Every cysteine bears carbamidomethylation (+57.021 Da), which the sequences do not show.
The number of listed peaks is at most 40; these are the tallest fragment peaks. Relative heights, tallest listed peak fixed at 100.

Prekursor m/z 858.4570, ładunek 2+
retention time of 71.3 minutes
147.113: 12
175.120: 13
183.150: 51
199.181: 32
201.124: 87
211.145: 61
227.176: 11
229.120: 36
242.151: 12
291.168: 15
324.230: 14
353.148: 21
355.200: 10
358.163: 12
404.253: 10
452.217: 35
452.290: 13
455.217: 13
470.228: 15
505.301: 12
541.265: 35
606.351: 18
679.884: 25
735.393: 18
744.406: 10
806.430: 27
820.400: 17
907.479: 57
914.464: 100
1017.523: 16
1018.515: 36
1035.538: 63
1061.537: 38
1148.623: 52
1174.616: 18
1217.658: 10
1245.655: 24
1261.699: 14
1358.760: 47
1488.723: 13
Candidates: {"DIEPLIQTAETTLGSK": "99%"}
Modified residues: none
Backbone bonds with an ion: 13 of 15
Source protein: T-complex protein 1 subunit epsilon (CCT5, A0A6J2E317)
Taxon: Zalophus californianus
Observed mass: 1714.899 Da
Residues the ladder does not order: D1-I2, G14-S15
Marked peaks:
- y1, 147.113
- int. PL-CO, 183.150
- int. LI-CO, 199.181
- a2, 201.124
- int. PL, 211.145
- int. LI, 227.176
- b2, 229.120
- int. IQ, 242.151
- y3, 291.168
- int. PLI, 324.230
- b3, 358.163
- y4, 404.253
- int. PLIQ, 452.290
- b4, 455.217
- y5, 505.301
- y6, 606.351
- y13(2+), 679.884
- y7, 735.393
- y14(2+), 744.406
- y8, 806.430
- y9, 907.479
- y10-H2O, 1017.523
- y10-NH3, 1018.515
- y10, 1035.538
- y11, 1148.623
- y12, 1261.699
- y13, 1358.760

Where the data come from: The sample material stems from Zalophus californianus. Experimental condition: material: cerebrospinal fluid; setting: stranded animals in rehabilitation, collected post-mortem. enzyme=trypsin. Acquisition was done on Orbitrap Fusion Lumos.